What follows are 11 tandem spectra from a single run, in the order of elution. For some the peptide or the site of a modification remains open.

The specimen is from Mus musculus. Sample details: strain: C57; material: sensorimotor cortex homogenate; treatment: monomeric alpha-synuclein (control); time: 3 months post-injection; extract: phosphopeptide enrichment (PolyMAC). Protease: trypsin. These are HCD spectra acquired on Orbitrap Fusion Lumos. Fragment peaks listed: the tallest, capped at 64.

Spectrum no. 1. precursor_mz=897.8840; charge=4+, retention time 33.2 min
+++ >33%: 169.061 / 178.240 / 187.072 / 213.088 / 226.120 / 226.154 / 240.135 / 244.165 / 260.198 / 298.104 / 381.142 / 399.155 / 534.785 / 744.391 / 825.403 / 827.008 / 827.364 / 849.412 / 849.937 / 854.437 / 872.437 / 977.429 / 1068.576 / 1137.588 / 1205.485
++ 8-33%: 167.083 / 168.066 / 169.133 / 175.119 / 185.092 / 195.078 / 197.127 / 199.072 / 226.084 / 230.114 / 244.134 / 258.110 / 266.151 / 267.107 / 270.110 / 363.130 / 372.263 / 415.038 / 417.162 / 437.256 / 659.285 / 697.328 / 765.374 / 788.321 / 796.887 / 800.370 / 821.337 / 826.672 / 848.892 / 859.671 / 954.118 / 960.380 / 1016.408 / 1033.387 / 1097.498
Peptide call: EGETQSGTFEHESQSDFQNSQS[+79.9663]PVQEQDKPK 70%; or EGETQSGTFEHES[+79.9663]QSDFQNSQSPVQEQDKPK 5%; or EGETQSGTFEHESQS[+79.9663]DFQNSQSPVQEQDKPK 5%
Annotated peaks (first sequence): 169.06 b2-H2O; 187.07 b2; 226.15 y2-H2O; 244.17 y2; 298.10 b3-H2O; 372.26 y3; 399.16 b4-H2O; 417.16 b4; 534.79 y9(2+); 744.39 y6; 854.44 y7-H2O; 872.44 y7; 1068.58 y9; 1137.59 y10-H3PO4

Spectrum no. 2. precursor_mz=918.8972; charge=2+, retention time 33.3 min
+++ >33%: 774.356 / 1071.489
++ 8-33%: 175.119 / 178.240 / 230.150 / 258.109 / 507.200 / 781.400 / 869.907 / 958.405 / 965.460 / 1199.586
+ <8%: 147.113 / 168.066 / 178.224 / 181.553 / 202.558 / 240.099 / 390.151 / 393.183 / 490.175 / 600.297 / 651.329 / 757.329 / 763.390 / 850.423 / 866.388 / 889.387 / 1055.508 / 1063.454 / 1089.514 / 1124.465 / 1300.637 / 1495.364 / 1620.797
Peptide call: SSTYTKLS[+79.9663]DPAVC[+57.0215]GDR 99%
Annotated peaks: 175.12 y1; 230.15 internal-TK; 258.11 b3-H2O; 490.18 y4-NH3; 507.20 y4; 600.30 y11-H3PO4(2+); 757.33 y7-NH3; 763.39 b7-H2O; 774.36 y7; 781.40 b7; 850.42 b8-H3PO4; 866.39 y15-H2O(2+); 869.91 parent-H3PO4(2+); 889.39 y8; 958.41 y9-H3PO4; 965.46 b9-H3PO4; 1071.49 y10-H3PO4; 1199.59 y11-H3PO4; 1300.64 y12-H3PO4

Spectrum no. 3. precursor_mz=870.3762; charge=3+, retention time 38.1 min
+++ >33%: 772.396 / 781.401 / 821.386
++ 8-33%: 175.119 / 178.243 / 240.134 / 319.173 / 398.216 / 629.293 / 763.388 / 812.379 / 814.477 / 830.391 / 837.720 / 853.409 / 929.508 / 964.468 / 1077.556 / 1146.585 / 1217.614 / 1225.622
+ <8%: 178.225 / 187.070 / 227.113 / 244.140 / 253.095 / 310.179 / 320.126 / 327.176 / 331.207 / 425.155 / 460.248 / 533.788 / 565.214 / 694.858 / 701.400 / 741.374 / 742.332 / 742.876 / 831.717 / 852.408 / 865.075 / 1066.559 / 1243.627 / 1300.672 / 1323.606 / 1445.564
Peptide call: T[+79.9663]GESARSEDDAASGEHDIQIEGVR 50%; or TGES[+79.9663]ARSEDDAASGEHDIQIEGVR 20%; or TGESARS[+79.9663]EDDAASGEHDIQIEGVR 15%
Annotated peaks (first sequence): 175.12 y1; 331.21 y3; 460.25 y4; 533.79 y9(2+); 701.40 y6; 741.37 y14(2+); 814.48 y7; 837.72 parent-H3PO4(3+); 929.51 y8; 1066.56 y9; 1445.56 b15-H3PO4

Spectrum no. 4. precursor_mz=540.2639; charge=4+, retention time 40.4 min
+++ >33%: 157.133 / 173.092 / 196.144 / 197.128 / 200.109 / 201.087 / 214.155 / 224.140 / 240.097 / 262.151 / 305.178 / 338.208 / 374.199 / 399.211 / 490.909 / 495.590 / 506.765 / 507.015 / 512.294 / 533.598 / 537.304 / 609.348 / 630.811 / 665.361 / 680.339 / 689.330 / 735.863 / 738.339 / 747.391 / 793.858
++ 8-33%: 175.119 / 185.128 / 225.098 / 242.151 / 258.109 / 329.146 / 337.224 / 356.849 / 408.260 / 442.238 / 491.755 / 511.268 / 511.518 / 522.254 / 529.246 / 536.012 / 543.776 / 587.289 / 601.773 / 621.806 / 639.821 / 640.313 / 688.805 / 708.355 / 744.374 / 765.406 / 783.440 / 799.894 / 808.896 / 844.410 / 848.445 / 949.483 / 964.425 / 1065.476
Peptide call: QLLAEQVSSHTTSS[+79.9663]PLHSR 60%; or QLLAEQVSSHTTS[+79.9663]SPLHSR 30%; or QLLAEQVSSHTT[+79.9663]SSPLHSR 5%
Annotated peaks (first sequence): 157.13 internal-LA-CO; 173.09 internal-AE-CO; 175.12 y1; 185.13 internal-LA; 200.11 y3(2+); 201.09 internal-AE; 214.16 a2; 224.14 b2-H2O; 225.10 internal-SH; 240.10 internal-EQ-H2O; 242.15 b2; 258.11 internal-EQ; 262.15 y2; 305.18 y5(2+); 329.15 internal-AEQ; 337.22 b3-H2O; 338.21 b3-NH3; 399.21 y3; 408.26 b4-H2O; 512.29 y4; 536.01 parent-NH3(4+); 537.30 b5-H2O; 601.77 y10(2+); 609.35 y5; 639.82 b12-NH3(2+); 665.36 b6-H2O; 688.81 y12(2+); 738.34 y13(2+); 793.86 y14-NH3(2+); 964.43 y8; 1065.48 y9

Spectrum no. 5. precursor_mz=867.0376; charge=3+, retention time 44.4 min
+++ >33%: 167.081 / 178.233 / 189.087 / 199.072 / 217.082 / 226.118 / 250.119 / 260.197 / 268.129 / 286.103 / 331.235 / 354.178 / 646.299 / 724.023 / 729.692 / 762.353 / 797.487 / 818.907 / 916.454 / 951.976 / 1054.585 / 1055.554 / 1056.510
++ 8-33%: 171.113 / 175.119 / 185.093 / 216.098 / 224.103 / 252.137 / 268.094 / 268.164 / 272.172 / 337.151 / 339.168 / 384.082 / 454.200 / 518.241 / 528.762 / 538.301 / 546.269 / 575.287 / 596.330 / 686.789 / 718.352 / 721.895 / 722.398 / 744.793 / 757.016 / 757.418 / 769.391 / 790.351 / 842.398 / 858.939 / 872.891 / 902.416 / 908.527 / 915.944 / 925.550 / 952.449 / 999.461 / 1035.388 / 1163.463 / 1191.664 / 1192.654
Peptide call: SES[+79.9663]PTADS[+79.9663]DASSLHEQPQQIAIK 25%; or SES[+79.9663]PTADSDAS[+79.9663]SLHEQPQQIAIK 20%; or SES[+79.9663]PTADSDASS[+79.9663]LHEQPQQIAIK 20%; or SES[+79.9663]PT[+79.9663]ADSDASSLHEQPQQIAIK 10%
Annotated peaks (first sequence): 189.09 a2; 199.07 b2-H2O; 217.08 b2; 260.20 y2; 286.10 b3-H3PO4; 331.24 y3; 354.18 internal-QPQ; 384.08 b3; 538.30 internal-PQQIA; 596.33 y10(2+); 797.49 y7; 908.53 y8-NH3; 925.55 y8; 1054.59 y9; 1191.66 y10

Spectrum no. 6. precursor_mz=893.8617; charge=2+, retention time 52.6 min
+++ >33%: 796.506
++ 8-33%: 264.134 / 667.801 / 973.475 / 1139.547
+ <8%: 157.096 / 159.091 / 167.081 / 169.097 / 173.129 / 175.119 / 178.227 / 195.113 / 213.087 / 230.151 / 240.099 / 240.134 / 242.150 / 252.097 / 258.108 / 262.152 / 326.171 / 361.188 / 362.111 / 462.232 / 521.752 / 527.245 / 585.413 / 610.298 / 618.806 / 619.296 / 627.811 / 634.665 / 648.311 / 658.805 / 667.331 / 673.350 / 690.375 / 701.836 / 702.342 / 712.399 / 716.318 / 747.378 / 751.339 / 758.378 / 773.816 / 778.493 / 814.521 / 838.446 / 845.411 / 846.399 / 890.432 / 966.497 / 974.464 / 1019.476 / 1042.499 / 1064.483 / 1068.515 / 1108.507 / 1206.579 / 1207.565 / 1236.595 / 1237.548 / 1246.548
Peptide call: STS[+79.9663]PPPS[+79.9663]PEVWAESR 60%; or S[+79.9663]TSPPPS[+79.9663]PEVWAESR 20%; or ST[+79.9663]SPPPS[+79.9663]PEVWAESR 20%
Annotated peaks (first sequence): 159.09 imm(W); 175.12 y1; 258.11 b3-H3PO4; 262.15 y2; 326.17 internal-PEV; 362.11 internal-S[+79.9663]PP; 462.23 y4; 521.75 y9-H3PO4(2+); 618.81 y11-H3PO4(2+); 648.31 y5; 667.33 y12-H3PO4(2+); 667.80 y11(2+); 716.32 y12(2+); 747.38 y6; 973.48 y8; 1042.50 y9-H3PO4; 1139.55 y10-H3PO4; 1236.60 y11-H3PO4

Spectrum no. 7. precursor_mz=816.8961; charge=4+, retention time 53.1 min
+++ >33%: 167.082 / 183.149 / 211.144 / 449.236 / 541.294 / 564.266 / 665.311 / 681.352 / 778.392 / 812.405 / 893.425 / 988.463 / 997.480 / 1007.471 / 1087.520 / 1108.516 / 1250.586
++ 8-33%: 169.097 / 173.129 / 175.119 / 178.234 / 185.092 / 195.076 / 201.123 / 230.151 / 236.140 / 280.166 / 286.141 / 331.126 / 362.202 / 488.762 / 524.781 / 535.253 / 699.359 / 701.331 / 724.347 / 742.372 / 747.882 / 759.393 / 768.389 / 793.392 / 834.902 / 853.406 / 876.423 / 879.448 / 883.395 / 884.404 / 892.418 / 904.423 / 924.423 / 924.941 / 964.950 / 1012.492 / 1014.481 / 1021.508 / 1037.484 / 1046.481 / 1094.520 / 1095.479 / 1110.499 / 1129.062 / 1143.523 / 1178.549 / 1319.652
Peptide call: ETTKVGT[+79.9663]PTDIHSEKELPITNDITDSSQK 50%; or ET[+79.9663]TKVGTPTDIHSEKELPITNDITDSSQK 20%; or ETT[+79.9663]KVGTPTDIHSEKELPITNDITDSSQK 15%; or ETTKVGTPT[+79.9663]DIHSEKELPITNDITDSSQK 5%
Annotated peaks (first sequence): 331.13 internal-TND; 362.20 y3; 449.24 y4; 541.29 b5-H2O; 564.27 y5; 665.31 y6; 681.35 y18(3+); 699.36 b7-H3PO4; 778.39 y7; 812.41 parent-H2O(4+); 893.43 y8; 964.95 b17-H2O(2+); 997.48 b27(3+); 1007.47 y9; 1012.49 b10-H3PO4; 1021.51 y18(2+); 1108.52 y10

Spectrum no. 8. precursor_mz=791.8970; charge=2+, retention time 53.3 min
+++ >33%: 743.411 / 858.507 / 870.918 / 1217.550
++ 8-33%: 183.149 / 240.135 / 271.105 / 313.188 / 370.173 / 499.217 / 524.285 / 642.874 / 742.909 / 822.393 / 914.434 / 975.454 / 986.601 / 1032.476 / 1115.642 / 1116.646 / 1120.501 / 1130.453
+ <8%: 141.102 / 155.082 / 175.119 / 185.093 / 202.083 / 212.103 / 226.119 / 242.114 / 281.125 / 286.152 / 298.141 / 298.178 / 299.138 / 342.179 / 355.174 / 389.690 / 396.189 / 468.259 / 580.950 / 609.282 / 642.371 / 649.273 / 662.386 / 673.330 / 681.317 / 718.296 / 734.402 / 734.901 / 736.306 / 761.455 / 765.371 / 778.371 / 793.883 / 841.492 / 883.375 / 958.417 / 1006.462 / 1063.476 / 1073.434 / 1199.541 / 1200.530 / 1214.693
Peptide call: SNS[+79.9663]VEKPVSSLLSR 95%
Annotated peaks: 175.12 y1; 202.08 b2; 271.11 b3-H3PO4; 370.17 b4-H3PO4; 499.22 b5-H3PO4; 642.37 y12-H3PO4(2+); 662.39 y6; 742.91 parent-H3PO4(2+); 761.46 y7; 858.51 y8; 986.60 y9; 1115.64 y10; 1116.65 y10+i

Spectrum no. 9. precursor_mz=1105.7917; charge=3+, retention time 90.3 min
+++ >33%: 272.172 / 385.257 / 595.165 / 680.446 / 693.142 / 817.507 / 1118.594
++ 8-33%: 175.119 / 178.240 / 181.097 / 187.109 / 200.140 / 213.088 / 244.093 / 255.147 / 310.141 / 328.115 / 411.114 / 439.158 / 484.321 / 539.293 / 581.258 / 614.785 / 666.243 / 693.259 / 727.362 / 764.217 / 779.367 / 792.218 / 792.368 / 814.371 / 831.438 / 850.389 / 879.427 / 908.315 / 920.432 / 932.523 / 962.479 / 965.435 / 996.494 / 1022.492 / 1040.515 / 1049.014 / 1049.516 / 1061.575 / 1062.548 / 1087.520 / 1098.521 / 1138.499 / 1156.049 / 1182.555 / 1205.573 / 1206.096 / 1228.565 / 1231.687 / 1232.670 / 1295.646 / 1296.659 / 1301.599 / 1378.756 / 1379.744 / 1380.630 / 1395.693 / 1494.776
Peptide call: QDS[+79.9663]DS[+79.9663]DVVDVEDTEQDFIGEDHPVVIPR 45%; or QDSDS[+79.9663]DVVDVEDT[+79.9663]EQDFIGEDHPVVIPR 25%; or QDS[+79.9663]DSDVVDVEDT[+79.9663]EQDFIGEDHPVVIPR 20%
Annotated peaks (first sequence): 175.12 y1; 244.09 b2; 255.15 y2-NH3; 272.17 y2; 385.26 y3; 439.16 internal-GEDH; 484.32 y4; 680.45 y6; 817.51 y7; 908.32 b8-H3PO4; 932.52 y8; 1061.58 y9; 1118.59 y10; 1231.69 y11; 1378.76 y12

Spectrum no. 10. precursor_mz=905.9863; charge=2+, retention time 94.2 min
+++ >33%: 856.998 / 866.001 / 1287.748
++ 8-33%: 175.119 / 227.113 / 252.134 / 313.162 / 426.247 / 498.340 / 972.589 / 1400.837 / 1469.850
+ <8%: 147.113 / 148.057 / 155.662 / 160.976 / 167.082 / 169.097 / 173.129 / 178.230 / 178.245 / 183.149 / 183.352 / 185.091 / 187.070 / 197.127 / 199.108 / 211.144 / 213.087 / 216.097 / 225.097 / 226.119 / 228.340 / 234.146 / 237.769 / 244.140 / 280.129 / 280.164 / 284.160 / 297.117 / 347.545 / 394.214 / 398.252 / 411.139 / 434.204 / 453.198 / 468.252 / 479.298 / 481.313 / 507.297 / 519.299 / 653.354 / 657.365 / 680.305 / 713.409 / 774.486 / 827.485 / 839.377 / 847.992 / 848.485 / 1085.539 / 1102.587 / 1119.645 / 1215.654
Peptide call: SRS[+79.9663]LPAFPTYLPLIR 99%
Annotated peaks: 169.10 internal-PA; 175.12 y1; 183.15 internal-LP-CO; 199.11 internal-PT; 211.14 internal-LP; 227.11 b2-NH3; 244.14 b2; 313.16 b3-H3PO4; 411.14 b3; 426.25 b4-H3PO4; 481.31 y4-NH3; 498.34 y4; 774.49 y6; 839.38 b7; 857.00 parent-H3PO4(2+); 972.59 y8; 1119.65 y9; 1215.65 b11-H3PO4; 1287.75 y11; 1400.84 y12; 1469.85 y13-H3PO4

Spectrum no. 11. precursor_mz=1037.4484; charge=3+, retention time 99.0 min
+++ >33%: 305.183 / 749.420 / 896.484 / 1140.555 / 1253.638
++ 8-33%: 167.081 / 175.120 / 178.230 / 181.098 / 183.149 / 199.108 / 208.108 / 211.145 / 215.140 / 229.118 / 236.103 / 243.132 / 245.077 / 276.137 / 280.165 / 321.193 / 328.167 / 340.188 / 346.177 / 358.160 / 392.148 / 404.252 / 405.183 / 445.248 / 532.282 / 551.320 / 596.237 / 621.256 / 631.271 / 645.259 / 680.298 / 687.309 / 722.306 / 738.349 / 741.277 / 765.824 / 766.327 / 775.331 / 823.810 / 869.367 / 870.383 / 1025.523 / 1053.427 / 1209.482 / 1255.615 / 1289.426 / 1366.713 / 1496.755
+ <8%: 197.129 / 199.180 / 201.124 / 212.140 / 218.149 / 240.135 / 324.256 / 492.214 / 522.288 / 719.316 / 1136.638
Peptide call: M[+15.9949]KESETFS[+79.9663]DSS[+79.9663]PIEIIDEFPTFVSAK 60%; or M[+15.9949]KESETFSDS[+79.9663]S[+79.9663]PIEIIDEFPTFVSAK 25%; or M[+15.9949]KESETFS[+79.9663]DS[+79.9663]SPIEIIDEFPTFVSAK 15%
Annotated peaks (first sequence): 181.10 internal-PT-H2O; 183.15 internal-PI-CO; 199.11 internal-PT; 201.12 y2-NH3; 211.15 internal-PI; 212.14 b2-CH4SO; 215.14 internal-IE-CO; 218.15 y2; 229.12 internal-ID; 243.13 internal-IE; 245.08 internal-DE; 276.14 b2; 305.18 y3; 328.17 internal-FPT-H2O; 340.19 internal-PIE; 346.18 internal-FPT; 358.16 internal-IDE; 392.15 internal-DEF; 404.25 y4; 405.18 b3; 445.25 internal-PTFV; 492.21 b4; 551.32 y5; 621.26 b5; 722.31 b6; 749.42 y7; 823.81 b14-H3PO4(2+); 869.37 b7; 896.48 y8; 1025.52 y9; 1053.43 b9-H3PO4; 1140.56 y10; 1253.64 y11; 1366.71 y12